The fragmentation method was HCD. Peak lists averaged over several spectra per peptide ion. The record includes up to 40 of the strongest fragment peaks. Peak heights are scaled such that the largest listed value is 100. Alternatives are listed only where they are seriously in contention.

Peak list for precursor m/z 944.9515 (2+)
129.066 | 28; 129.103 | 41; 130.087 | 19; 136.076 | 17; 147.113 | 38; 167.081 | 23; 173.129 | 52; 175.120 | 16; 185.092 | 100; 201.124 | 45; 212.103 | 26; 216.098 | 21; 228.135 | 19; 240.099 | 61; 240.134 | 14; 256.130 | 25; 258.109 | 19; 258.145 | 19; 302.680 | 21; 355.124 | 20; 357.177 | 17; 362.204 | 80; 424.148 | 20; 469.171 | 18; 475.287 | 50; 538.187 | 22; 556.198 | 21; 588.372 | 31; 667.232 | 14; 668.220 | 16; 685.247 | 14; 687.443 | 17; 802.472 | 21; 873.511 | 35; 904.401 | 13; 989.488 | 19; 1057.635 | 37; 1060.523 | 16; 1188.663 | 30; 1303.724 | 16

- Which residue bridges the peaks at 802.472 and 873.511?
  Between the peaks lies a gap of 71.039, matching alanine (A), for which the residue mass is 71.037.

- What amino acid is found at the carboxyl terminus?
  Lysine, K.

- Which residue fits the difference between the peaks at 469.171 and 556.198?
  A difference of 87.027 is observed; it matches serine (S), residue mass 87.032.

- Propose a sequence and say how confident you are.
  E(pyro)QDNSEM(ox)LAADVIISQK, probability 99%

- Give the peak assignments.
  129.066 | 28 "none"; 129.103 | 41 "y1-H2O"; 130.087 | 19 "y1-NH3"; 136.076 | 17 "none"; 147.113 | 38 "y1"; 167.081 | 23 "none"; 173.129 | 52 "IS-CO internal"; 175.120 | 16 "none"; 185.092 | 100 "none"; 201.124 | 45 "IS internal"; 212.103 | 26 "a2"; 216.098 | 21 "SQ internal"; 228.135 | 19 "none"; 240.099 | 61 "b2"; 240.134 | 14 "none"; 256.130 | 25 "none"; 258.109 | 19 "AAD internal"; 258.145 | 19 "y2-NH3"; 302.680 | 21 "none"; 355.124 | 20 "b3"; 357.177 | 17 "AADV internal"; 362.204 | 80 "y3"; 424.148 | 20 "none"; 469.171 | 18 "b4"; 475.287 | 50 "y4"; 538.187 | 22 "b5-H2O"; 556.198 | 21 "b5"; 588.372 | 31 "y5"; 667.232 | 14 "b6-H2O"; 668.220 | 16 "b6-NH3"; 685.247 | 14 "b6"; 687.443 | 17 "y6"; 802.472 | 21 "y7"; 873.511 | 35 "y8"; 904.401 | 13 "none"; 989.488 | 19 "none"; 1057.635 | 37 "y10"; 1060.523 | 16 "none"; 1188.663 | 30 "none"; 1303.724 | 16 "none"

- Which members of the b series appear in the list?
  b2, b3, b4, b5 and b6.

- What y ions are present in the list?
  y1, y3, y4, y5, y6, y7, y8 and y10.

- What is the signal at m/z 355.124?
  Ion: b3. m/z: 355.124. Corresponds to the first 3 residues (EQD), charge 1+.